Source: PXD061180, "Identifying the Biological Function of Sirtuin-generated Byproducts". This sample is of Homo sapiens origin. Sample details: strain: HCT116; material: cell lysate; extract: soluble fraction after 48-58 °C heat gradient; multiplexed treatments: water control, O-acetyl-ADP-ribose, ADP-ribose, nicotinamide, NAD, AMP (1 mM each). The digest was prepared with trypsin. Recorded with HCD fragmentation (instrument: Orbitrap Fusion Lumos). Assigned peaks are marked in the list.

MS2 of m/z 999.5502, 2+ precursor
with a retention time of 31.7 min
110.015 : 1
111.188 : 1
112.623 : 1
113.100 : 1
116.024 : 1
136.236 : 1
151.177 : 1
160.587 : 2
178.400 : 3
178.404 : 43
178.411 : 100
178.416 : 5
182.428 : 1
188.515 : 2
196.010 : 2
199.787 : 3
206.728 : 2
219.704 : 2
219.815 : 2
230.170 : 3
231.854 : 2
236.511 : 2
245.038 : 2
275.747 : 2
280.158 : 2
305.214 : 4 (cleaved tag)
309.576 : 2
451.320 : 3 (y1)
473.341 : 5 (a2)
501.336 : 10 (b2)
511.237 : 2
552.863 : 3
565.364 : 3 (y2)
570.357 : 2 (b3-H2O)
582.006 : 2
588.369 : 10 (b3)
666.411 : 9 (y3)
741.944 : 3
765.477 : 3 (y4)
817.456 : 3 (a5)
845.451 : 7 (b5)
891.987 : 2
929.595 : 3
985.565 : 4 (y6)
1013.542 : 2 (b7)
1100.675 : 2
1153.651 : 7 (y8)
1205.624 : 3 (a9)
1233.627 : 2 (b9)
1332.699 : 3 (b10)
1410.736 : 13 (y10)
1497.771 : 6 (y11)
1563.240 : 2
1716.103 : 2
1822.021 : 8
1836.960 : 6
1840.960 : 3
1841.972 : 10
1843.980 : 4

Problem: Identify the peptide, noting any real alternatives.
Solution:
#1 [TMTpro]-PVSPC[Carbamidomethyl]PAGYVTNK[TMTpro] 0.99

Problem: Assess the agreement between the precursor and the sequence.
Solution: The theoretical value, m/z 999.5523, yields a relative error of -2.1 ppm.

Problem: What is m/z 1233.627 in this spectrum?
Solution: m/z 1233.627 is labelled b9, which refers to the first 9 residues (PVSPCPAGY), charge 1+.